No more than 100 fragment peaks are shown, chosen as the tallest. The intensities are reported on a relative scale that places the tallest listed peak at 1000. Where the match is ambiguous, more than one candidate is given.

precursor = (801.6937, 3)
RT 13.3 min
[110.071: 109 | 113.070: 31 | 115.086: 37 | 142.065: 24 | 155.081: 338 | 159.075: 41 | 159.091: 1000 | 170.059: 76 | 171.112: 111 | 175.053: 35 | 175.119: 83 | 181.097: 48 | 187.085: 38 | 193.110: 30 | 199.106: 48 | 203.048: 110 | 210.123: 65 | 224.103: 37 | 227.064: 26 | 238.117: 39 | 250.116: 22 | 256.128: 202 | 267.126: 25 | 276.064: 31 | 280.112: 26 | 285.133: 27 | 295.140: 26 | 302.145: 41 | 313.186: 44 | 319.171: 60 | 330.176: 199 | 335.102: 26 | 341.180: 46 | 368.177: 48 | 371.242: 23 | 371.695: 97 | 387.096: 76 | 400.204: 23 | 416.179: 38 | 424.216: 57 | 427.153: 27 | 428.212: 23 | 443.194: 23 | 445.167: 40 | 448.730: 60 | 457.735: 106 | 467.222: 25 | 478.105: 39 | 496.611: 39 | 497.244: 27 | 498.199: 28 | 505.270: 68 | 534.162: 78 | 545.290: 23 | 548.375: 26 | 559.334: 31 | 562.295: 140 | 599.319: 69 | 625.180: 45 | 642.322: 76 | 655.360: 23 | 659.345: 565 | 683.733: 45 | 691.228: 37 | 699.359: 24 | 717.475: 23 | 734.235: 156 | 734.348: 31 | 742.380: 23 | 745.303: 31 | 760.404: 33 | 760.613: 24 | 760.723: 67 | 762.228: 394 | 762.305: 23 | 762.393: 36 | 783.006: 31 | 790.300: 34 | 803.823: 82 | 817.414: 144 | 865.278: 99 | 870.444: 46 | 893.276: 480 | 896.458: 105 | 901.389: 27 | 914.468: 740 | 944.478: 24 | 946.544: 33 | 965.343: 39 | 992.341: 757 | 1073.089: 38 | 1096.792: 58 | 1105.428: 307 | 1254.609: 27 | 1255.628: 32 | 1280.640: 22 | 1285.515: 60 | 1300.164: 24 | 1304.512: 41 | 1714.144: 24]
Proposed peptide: [+42.0106]-C[+57.0215]DC[+57.0215]FHMVLPTWPGTPGSVSGR
Match confidence: 99%
Modified residues: acetylation on the N-terminus, carbamidomethylation on C1 and carbamidomethylation on C3 | Calculated mass: 2402.0606 Da | Precursor mass error: -0.5 ppm | Organism: Homo sapiens | Order not fixed by the main ion series: D2-C3, P9-W11, S17-V18, S19-G20
Labelled peaks: 175.119 (y1+), 319.171 (y3+), 505.270 (y5+), 562.295 (y6+), 659.345 (y7+), 330.176 (y7++), 760.404 (y8+), 817.414 (y9+), 914.468 (y10+), 457.735 (y10++), 734.348 (y20+++), 203.048 (b1+), 478.105 (b3+), 625.180 (b4+), 762.228 (b5+), 893.276 (b6+), 992.341 (b7+), 1105.428 (b8+), 745.303 (b11++), 302.145 (y3-NH3+), 642.322 (y7-NH3+), 742.380 (y8-H2O+), 371.695 (y8-H2O++), 400.204 (y9-H2O++), 896.458 (y10-H2O+), 448.730 (y10-H2O++), 1280.640 (y13-H2O+), 1285.515 (b10-H2O+), 175.053 (a1+), 734.235 (a5+), 865.278 (a6+), 155.081 (internal PG), 159.075 (internal GT), 171.112 (internal PT-CO), 181.097 (internal PT-H2O), 199.106 (internal PT), 238.117 (internal PGT-H2O), 256.128 (internal PGT), 276.064 (internal DC[+57.0215]), 285.133 (internal FH), 341.180 (internal PGSV), 368.177 (internal HMV), 428.212 (internal PGSVS), 445.167 (internal C[+57.0215]FH), 110.071 (Imm-H), 159.091 (Imm-W)

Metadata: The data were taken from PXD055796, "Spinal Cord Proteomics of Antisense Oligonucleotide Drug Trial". Sample from Homo sapiens. Experimental condition: run type: fraction series; material: spinal cord tissue; extract: high-pH reversed-phase peptide fraction; fraction: 87. Proteins were subjected to digestion with trypsin. Data were collected with HCD fragmentation on Orbitrap Astral.